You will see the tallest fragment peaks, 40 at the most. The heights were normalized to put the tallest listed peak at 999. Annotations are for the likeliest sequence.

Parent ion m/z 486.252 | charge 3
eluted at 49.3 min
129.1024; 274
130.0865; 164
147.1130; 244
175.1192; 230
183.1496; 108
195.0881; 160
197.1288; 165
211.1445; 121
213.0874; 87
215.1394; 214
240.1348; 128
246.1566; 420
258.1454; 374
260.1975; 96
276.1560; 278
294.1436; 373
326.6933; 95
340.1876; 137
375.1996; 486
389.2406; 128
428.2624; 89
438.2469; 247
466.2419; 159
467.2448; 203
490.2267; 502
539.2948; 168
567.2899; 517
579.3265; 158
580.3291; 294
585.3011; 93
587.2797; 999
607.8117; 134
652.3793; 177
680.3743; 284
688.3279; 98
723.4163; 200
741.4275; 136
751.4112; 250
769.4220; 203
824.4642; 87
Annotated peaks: 175.1192 -> y1 +R; 246.1566 -> y2 +A; 375.1996 -> y3 +E; 490.2267 -> y4 +D; 587.2797 -> y5 +P; 294.1436 -> y5^2; 688.3279 -> y6 +T; 607.8117 -> y11^2; 585.3011 -> b5; 769.4220 -> b7 +IA; 438.2469 -> b4-18; 567.2899 -> b5-18; 680.3743 -> b6-18; 751.4112 -> b7-18; 215.1394 -> a2; 741.4275 -> a7; 213.0874 -> int PD
Candidate: ELGREIATPDEAR
Estimated probability: 99%
Lower-ranked matches: none found
Chemical formula: C60H101N19O23
Theoretical neutral mass: 1455.7318 Da
Backbone bonds with an ion: 8 of 12
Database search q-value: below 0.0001
Measured neutral mass: 1455.734 Da
Order taken from the database: E1-L2, G3-E5, I6-A7

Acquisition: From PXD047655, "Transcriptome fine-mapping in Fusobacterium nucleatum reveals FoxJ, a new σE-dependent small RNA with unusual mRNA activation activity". This sample is of Fusobacterium nucleatum subsp. nucleatum ATCC 23726 origin. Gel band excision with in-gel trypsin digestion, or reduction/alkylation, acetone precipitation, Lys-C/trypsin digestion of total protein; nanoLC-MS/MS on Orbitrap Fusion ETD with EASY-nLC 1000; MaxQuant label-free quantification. Recorded for this sample: strain: ATCC 23726; material: cells; genome: NZ_CP028109.1. The digesting enzyme was trypsin. Acquisition: HCD on Orbitrap Fusion.